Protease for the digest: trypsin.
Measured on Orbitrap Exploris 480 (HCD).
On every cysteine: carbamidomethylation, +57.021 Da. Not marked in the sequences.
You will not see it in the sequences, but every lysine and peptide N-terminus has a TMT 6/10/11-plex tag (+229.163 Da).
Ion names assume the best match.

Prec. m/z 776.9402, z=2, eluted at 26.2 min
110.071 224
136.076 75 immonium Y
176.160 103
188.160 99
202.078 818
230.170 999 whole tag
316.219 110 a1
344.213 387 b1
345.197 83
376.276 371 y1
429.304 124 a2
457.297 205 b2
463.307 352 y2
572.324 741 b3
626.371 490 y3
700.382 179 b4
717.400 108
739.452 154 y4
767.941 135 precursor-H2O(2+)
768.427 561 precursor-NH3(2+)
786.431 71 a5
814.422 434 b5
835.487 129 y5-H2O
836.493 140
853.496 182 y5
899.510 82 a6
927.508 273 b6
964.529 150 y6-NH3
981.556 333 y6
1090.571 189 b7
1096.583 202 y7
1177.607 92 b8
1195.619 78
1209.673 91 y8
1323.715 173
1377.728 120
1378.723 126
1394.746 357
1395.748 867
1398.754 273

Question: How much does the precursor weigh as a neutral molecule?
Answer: From (m/z − 1.00728) × 2 we get 1551.866 Da.

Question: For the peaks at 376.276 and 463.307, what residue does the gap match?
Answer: The spacing of 87.031 matches serine (S), whose residue mass is 87.032.

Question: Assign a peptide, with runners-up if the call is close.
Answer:
#1 NLDQNIYSK (confidence 99%)

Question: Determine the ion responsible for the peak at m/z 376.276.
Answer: The signal at m/z 376.276 corresponds to y1, namely the last residue (K), charge 1+.